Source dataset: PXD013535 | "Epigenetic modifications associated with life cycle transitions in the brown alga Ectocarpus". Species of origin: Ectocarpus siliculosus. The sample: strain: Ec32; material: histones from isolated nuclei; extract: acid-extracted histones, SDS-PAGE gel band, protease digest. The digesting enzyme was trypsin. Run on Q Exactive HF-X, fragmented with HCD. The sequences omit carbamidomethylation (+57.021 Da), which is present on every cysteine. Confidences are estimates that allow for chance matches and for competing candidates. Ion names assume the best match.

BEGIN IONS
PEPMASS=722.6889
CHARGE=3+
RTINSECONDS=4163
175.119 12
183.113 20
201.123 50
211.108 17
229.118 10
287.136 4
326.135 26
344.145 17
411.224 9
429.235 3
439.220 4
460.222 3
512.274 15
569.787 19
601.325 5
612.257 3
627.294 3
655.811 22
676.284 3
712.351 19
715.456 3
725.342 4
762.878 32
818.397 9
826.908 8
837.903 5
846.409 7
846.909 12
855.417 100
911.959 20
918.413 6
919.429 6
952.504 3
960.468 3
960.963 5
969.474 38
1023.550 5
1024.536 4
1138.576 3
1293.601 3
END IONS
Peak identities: [(855.417, "y15^2+"), (201.123, "a2"), (969.474, "y17^2+"), (762.878, "y13^2+"), (326.135, "b3-18"), (655.811, "y11^2+"), (911.959, "y16^2+"), (569.787, "y9^2+"), (712.351, "y12^2+"), (344.145, "b3"), (211.108, "b2-18"), (512.274, "y8^2+"), (175.119, "y1"), (846.909, "y15-17^2+"), (229.118, "b2"), (818.397, "y14-17^2+"), (826.908, "y14^2+"), (846.409, "y15-18^2+"), (1023.550, "y8"), (960.963, "y17-17^2+"), (601.325, "y5-17"), (439.220, "b4-18"), (287.136, "int. GQT"), (725.342, "b7-18"), (960.468, "y17-18^2+"), (1138.576, "y9"), (1293.601, "y11-17")]
Candidate: EVDIGQTLGDDEYIGMVRR (99%)
Molecular formula: C91H148N26O33S
Monoisotopic mass: 2165.0423 Da
Mass error: +1.2 ppm
Intensity explained: 87%
Cleavages seen: 10 of 18
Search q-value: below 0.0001
From protein: Geranylgeranyl diphosphate reductase, chloroplastic (GGR, D7FRX5)
Protein positions: 127-145
Precursor neutral mass: 2165.045 Da